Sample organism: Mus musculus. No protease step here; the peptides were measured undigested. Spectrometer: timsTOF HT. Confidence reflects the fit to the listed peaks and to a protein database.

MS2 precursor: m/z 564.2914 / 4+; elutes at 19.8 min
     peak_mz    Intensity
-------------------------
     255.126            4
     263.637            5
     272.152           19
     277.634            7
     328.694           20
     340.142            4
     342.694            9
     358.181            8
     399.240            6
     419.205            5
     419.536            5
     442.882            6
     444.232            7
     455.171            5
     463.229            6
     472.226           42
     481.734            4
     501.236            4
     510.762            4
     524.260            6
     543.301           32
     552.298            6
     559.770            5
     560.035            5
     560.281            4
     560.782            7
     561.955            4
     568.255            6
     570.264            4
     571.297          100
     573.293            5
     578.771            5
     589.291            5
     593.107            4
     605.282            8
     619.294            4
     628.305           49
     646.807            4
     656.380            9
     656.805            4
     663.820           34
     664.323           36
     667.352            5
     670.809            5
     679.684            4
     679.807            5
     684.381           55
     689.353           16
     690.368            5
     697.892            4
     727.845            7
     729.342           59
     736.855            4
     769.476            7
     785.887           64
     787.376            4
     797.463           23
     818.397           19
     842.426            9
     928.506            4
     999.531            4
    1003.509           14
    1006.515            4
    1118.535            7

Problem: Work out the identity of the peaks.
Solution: 571.297 b5; 785.887 y13++; 729.342 y12++; 684.381 b6; 628.305 y10++; 472.226 b4; 664.323 y11++ M+1; 663.820 y11++; 543.301 a5; 797.463 b7; 818.397 y6; 689.353 y5; 1003.509 y8; 656.380 a6; 342.694 b6++; 842.426 y14++; 358.181 b3; 277.634 b5-NH3++; 1118.535 y9; 444.232 a4; 552.298 y4; 442.882 y11+++; 399.240 b7++; 524.260 y13+++; 455.171 internal MAHD; 559.770 y9++; 419.536 y10+++ M+1; 560.035 p-NH3++++; 667.352 b6-NH3; 419.205 y10+++; 928.506 b8; 560.281 b10-NH3++; 619.294 y10-H2O++; 340.142 internal MAH; 561.955 y14+++; 999.531 b9

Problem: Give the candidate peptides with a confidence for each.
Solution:
* SNRNVILMAHDGKEHRFMV, almost certain, 99%

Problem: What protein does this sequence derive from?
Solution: WD repeat-containing protein 7 (Wdr7, Q920I9), residues 1471 to 1489.

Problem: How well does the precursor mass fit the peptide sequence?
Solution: Compared with the calculated m/z (564.2888), the error amounts to +4.7 ppm.

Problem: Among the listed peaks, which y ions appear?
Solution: y4, y5, y6, y8, y9, y10, y11, y12, y13 and y14.

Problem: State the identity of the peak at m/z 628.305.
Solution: m/z 628.305 = y10++; the last 10 residues (HDGKEHRFMV), charge 2+.